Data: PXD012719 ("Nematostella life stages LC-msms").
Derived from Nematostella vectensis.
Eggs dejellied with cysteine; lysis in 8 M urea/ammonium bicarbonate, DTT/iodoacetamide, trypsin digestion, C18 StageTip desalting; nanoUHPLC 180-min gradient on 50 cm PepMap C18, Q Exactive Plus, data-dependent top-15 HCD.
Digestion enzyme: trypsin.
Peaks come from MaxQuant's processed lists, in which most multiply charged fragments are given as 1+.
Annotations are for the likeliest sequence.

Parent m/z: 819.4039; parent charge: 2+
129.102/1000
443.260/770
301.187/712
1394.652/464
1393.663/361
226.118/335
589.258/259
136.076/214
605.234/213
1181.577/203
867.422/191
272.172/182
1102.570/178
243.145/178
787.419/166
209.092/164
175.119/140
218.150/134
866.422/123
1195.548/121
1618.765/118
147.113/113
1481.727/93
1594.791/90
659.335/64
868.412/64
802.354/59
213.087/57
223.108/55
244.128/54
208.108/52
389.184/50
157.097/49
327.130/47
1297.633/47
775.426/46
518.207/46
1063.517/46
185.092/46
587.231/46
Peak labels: 147.113 is y1 +K; 218.150 is y2 +A; 443.260 is y4 +PQ; 659.335 is y6 +TD; 787.419 is y7 +K; 1102.570 is y10 +TVD; 1481.727 is y13 +SYE; 157.097 is b1 +[Carbamyl]-I; 244.128 is b2 +S; 1195.548 is b10; 226.118 is b2-18; 389.184 is b3-18; 129.102 is a1; 185.092 is internal-DP-28; 213.087 is internal-DP; 136.076 is imm(Y)
Proposed sequence: [Carbamyl]-ISYETVDKTDPQAK
Chance of being right: 0.90
Mass error: -0.7 ppm
Share of listed intensity explained: 47%
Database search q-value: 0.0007
Neutral mass: 1636.793 Da
Residues whose order the peaks leave open: Y3-E4, T5-D7, T9-D10, P11-Q12